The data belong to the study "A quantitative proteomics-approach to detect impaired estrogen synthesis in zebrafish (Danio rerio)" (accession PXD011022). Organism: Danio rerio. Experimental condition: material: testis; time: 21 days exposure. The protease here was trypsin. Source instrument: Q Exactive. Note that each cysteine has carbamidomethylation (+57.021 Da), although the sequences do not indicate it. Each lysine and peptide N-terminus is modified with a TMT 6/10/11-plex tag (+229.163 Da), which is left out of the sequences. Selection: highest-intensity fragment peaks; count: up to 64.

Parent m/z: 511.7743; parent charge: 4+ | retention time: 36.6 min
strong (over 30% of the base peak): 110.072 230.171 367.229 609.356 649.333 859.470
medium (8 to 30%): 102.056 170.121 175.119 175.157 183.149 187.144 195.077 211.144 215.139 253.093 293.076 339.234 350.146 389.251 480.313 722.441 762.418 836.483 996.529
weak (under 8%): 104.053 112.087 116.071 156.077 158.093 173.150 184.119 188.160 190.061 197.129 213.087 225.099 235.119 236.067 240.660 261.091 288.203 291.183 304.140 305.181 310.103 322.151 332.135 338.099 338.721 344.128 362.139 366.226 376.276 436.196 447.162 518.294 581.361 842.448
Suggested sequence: HLEINPDHPIMETLR, 0.99
Molecular formula: C87[13C]4H147N24[15N]O26S
Mass error: -4.6 ppm
Share of listed intensity explained: 87%
Bonds covered: 13 of 14
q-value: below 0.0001
Organism: Danio rerio
Neutral mass: 2043.068 Da
Stretches of unproven order: P6-D7
Assigned peaks: immonium E = 102.056 | immonium M = 104.053 | immonium H = 110.072 | immonium R-NH3 = 112.087 | y1-NH3 = 158.093 | y1 = 175.119 | PI-CO internal = 183.149 | b1²⁺ = 184.119 | TL-CO internal = 187.144 | TL-H2O internal = 197.129 | PI internal = 211.144 | PD internal = 213.087 | TL internal = 215.139 | DH-CO internal = 225.099 | cleaved tag = 230.171 | HP internal = 235.119 | b2²⁺ = 240.660 | DH internal = 253.093 | ME internal = 261.091 | y2 = 288.203 | b3²⁺ = 305.181 | a1 = 339.234 | MET-H2O internal = 344.128 | PDH internal = 350.146 | MET internal = 362.139 | b1 = 367.229 | y3 = 389.251 | b2 = 480.313 | y4 = 518.294 | a3 = 581.361 | b3 = 609.356 | y5 = 649.333 | b4 = 722.441 | y6 = 762.418 | b5 = 836.483 | y7-NH3 = 842.448 | y7 = 859.470 | y8 = 996.529